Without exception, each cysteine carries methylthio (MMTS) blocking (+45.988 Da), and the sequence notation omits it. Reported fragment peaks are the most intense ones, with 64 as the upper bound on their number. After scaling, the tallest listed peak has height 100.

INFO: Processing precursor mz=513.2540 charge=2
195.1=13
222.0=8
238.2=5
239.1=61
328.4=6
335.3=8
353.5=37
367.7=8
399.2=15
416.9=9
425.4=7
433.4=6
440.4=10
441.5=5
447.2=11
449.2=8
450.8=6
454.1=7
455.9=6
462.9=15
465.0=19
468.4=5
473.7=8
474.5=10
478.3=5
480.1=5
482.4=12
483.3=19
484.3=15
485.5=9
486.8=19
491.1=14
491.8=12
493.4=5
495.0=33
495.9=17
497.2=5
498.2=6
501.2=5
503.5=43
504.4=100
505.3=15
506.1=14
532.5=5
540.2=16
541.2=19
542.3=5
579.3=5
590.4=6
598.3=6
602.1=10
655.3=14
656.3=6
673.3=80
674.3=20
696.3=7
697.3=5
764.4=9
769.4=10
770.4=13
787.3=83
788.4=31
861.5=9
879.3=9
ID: THNPEGKDK - 99%
Calculated mass: 1024.4938 Da | Precursor error: -0.3 ppm | Source protein: Reticulocalbin-3 (BEMITA_LOCUS5919, A0A9P0A995) | Position in protein: 132-140 | Organism: Bemisia tabaci | Observed mass: 1024.493 Da | Order taken from the database: P4-E5, G6-K7
What each peak is:
195.1=13 [?]
222.0=8 [?]
238.2=5 [?]
239.1=61 [b2]
328.4=6 [?]
335.3=8 [?]
353.5=37 [?]
367.7=8 [?]
399.2=15 [?]
416.9=9 [?]
425.4=7 [?]
433.4=6 [?]
440.4=10 [b8++]
441.5=5 [?]
447.2=11 [y4]
449.2=8 [?]
450.8=6 [?]
454.1=7 [?]
455.9=6 [?]
462.9=15 [y8++]
465.0=19 [?]
468.4=5 [?]
473.7=8 [?]
474.5=10 [?]
478.3=5 [?]
480.1=5 [?]
482.4=12 [?]
483.3=19 [?]
484.3=15 [?]
485.5=9 [?]
486.8=19 [?]
491.1=14 [?]
491.8=12 [?]
493.4=5 [?]
495.0=33 [?]
495.9=17 [?]
497.2=5 [?]
498.2=6 [?]
501.2=5 [?]
503.5=43 [?]
504.4=100 [parent-H2O++]
505.3=15 [?]
506.1=14 [?]
532.5=5 [?]
540.2=16 [?]
541.2=19 [?]
542.3=5 [?]
579.3=5 [b5]
590.4=6 [?]
598.3=6 [?]
602.1=10 [?]
655.3=14 [y6-H2O]
656.3=6 [?]
673.3=80 [y6]
674.3=20 [y6 13C]
696.3=7 [?]
697.3=5 [?]
764.4=9 [b7]
769.4=10 [y7-H2O]
770.4=13 [y7-NH3]
787.3=83 [y7]
788.4=31 [y7 13C]
861.5=9 [b8-H2O]
879.3=9 [b8]

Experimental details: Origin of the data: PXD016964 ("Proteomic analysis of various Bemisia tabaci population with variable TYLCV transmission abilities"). Origin (species): Bemisia tabaci. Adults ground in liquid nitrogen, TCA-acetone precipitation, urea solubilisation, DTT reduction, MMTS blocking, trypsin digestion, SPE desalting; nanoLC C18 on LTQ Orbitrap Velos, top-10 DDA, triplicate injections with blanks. Experimental condition: material: whole adult insects; medium: cotton seedlings. Protease for the digest: trypsin. Measured on LTQ Orbitrap Velos. Low-resolution MS/MS; allow 0.5 m/z on fragment masses.